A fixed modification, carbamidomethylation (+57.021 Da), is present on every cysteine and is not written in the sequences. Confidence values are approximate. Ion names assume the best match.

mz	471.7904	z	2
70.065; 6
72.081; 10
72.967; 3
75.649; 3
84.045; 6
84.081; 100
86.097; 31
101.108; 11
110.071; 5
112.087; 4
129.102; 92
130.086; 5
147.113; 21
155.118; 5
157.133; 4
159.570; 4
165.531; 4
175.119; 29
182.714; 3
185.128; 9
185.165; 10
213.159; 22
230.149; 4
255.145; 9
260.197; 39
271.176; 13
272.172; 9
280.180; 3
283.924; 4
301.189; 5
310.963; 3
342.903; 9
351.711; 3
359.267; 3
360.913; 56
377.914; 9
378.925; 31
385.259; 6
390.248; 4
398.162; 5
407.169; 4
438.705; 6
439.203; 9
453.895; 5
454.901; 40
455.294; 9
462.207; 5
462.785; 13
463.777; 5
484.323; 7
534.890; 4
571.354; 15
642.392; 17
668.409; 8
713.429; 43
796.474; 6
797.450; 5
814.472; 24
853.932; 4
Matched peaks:
175.119,y1
272.172,y2
385.259,y3
484.323,y4
571.354,y5
642.392,y6
713.429,y7
814.472,y8
230.149,b2
301.189,b3
255.145,y2-17
796.474,y8-18
797.450,y8-17
101.108,a1
462.785,prec-18^2
70.065,imm P
72.081,imm V
84.081,imm K-17
86.097,imm L/I
112.087,imm R-17
Putative IDs:
1) KTAASVIPR - very high
Modified residues: none
Formula: C41H75N13O12
Calculated monoisotopic mass: 941.5658 Da
Mass error: +0.5 ppm
Intensity explained: 43%
Bonds covered: 8 of 8
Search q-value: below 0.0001
Source protein: Lipoprotein (BATR1942_13985, A0ABM5M0W3)
Location: 131-139
Order taken from the database: none

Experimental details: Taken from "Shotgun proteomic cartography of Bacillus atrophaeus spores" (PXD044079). Material from Bacillus atrophaeus ATCC 9372 was analysed. Experimental condition: strain: ATCC 9372; material: spores; extract: SDS-PAGE single band, trypsin digest. Protein cleavage by trypsin. The data come from Q Exactive HF.